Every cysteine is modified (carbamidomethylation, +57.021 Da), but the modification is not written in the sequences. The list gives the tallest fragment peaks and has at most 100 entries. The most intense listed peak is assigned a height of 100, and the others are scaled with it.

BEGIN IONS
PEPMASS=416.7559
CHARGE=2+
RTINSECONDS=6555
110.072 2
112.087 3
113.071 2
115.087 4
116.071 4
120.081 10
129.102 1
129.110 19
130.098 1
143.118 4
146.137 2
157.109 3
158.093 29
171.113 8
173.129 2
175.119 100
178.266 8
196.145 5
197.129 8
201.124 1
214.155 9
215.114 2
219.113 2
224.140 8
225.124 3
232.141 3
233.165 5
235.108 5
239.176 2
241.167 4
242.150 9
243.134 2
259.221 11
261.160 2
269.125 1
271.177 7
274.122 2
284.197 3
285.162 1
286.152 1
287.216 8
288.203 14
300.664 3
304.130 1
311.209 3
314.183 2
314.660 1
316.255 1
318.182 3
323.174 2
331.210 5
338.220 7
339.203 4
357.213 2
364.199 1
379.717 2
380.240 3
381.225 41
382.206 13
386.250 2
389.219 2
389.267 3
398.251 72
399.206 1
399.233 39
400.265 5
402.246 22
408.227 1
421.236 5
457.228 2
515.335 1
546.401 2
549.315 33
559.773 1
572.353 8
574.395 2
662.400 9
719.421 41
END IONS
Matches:
#1 IGLFAVGR (confident)
Mods: none
Chemical formula: C39H65N11O9
Matched intensity: 44%
Organism: Rhizobium etli
Neutral mass: 831.497 Da
Residues whose order the peaks leave open: none
Peak labels: imm. R-NH3 (112.09), imm. F (120.08), a2 (143.12), y1-H2O (157.11), y1-NH3 (158.09), b2 (171.11), y1 (175.12), y2-NH3 (215.11), int. FA (219.11), y2 (232.14), int. LF-CO (233.17), int. LF (261.16), b3 (284.20), y3-NH3 (314.18), int. GLF (318.18), y3 (331.21), int. GLFA (389.22), y4 (402.25), y5 (549.32), y6 (662.40), y7 (719.42)

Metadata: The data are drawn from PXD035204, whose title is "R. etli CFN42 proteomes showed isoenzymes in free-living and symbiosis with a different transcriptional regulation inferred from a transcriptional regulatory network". Origin (species): Rhizobium etli CFN 42. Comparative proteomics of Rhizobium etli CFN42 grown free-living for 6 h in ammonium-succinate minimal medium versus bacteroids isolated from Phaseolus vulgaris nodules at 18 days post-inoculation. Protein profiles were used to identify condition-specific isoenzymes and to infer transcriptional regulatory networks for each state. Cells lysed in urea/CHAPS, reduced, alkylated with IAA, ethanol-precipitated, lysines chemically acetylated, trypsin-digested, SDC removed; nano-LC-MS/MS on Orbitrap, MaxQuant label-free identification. Sample details: strain: CFN42; material: free-living cells; setting: free-living culture; time: 6 h growth; medium: minimal medium with ammonium chloride and succinate. Protease for the digest: trypsin. Data were collected with HCD fragmentation on LTQ.